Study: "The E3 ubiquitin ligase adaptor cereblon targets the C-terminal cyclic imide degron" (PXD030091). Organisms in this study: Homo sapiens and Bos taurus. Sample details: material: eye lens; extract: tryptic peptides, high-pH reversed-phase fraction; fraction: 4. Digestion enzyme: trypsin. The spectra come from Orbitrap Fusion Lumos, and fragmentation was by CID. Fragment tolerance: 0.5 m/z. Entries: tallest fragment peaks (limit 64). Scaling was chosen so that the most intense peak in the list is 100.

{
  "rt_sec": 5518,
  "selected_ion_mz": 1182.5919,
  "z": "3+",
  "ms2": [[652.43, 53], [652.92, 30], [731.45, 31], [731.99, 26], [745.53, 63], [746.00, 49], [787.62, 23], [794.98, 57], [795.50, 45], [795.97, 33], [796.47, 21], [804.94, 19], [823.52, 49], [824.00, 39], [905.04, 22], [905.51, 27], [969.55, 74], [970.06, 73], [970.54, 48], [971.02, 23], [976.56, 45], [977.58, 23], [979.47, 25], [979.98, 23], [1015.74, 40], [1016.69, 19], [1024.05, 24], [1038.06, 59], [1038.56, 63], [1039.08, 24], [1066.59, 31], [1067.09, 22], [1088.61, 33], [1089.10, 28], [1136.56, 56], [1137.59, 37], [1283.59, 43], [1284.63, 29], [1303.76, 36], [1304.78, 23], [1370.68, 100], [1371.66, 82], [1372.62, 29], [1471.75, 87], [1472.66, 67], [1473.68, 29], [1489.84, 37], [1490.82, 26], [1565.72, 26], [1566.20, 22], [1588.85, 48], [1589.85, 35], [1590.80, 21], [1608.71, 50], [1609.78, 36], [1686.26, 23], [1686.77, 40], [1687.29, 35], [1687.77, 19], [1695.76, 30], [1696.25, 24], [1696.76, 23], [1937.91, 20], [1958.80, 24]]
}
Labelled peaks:
y8: 976.56
y9: 1136.56
y10: 1283.59
y11: 1370.68
y12: 1471.75
y13: 1608.71
y13^2: 804.94
y16^2: 979.47
b3: 787.62
b5: 1015.74
b8: 1303.76
b8^2: 652.43
b9: 1489.84
b9^2: 745.53
b10: 1588.85
b10^2: 794.98
b11^2: 823.52
b12^2: 905.04
b13: 1937.91
b13^2: 969.55
b14^2: 1038.06
b15^2: 1088.61
b23^2: 1565.72
b25^2: 1686.77
y8 isotope: 977.58
b5 isotope: 1016.69
y9 isotope: 1137.59
y10 isotope: 1284.63
b8 isotope: 1304.78
y11 isotope: 1371.66
y12 isotope: 1472.66
b9 isotope: 1490.82
b10 isotope: 1589.85
y13 isotope: 1609.78
Peptide: [+229.1629]-SLK[+229.1629]VEC[+57.0215]GAWVGYEHTSFC[+57.0215]GQQFVLER [99%]
Matched intensity: 61% | Cleavages seen: 15 of 25 | Protein's organism: Bos taurus | Precursor neutral mass: 3544.754 Da | Residues the ladder does not order: S1-K3, V4-E5, C6-A8, G19-V23, L24-E25